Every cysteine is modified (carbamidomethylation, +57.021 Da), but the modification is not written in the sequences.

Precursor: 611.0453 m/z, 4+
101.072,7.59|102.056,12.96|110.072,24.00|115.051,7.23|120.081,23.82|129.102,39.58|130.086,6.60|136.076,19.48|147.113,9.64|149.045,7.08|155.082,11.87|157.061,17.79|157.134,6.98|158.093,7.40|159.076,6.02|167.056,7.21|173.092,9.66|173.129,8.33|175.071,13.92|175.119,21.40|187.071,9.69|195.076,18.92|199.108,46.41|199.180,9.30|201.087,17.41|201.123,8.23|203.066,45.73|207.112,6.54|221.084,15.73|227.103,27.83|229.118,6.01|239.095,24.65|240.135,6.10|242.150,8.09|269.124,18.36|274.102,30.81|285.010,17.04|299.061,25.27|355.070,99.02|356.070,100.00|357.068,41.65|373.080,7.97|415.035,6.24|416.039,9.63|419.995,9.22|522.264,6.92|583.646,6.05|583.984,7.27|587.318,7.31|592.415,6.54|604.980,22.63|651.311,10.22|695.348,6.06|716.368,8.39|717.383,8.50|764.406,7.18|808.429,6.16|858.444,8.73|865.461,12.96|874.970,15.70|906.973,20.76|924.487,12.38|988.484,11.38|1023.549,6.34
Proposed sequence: SDAEPEPGNLSEKVSHLESM[+15.9949]LR (prob. 90%)
PTMs: oxidation on M20 | Theoretical neutral mass: 2440.1540 Da | Mass error: -0.8 ppm | Cleavages seen: 10 of 21 | Protein: Signal-induced proliferation-associated protein 1 (SIPA1, Q96FS4) | Position in protein: 965-986 | Protein's organism: Homo sapiens | Residues whose order the peaks leave open: S1-D2, E4-E6, G8-L10, S11-V14, S15-H16, S19-L21
Interpreted peaks: y1+ 175.119, y4+ 522.264, y5+ 651.311, y6+ 764.406, y8+ 988.484, y12++ 716.368, y15++ 858.444, y16++ 906.973, y16+++ 604.980, b2+ 203.066, b3+ 274.102, y1-NH3+ 158.093, y5-CH4SO+ 587.318, y8-CH4SO+ 924.487, y16-CH4SO++ 874.970, a2+ 175.071, internal-PGN 269.124, imm(E) 102.056, imm(H) 110.072

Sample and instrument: Origin (species): Homo sapiens. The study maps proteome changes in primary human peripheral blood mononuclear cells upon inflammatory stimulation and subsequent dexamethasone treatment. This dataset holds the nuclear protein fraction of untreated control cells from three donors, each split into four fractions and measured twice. Conditions of this sample: material: peripheral blood mononuclear cells; treatment: untreated control; extract: nuclear proteins; method: Q Exactive LC-MS/MS. Peptides were generated by digestion with trypsin. Method used for fragmentation: HCD.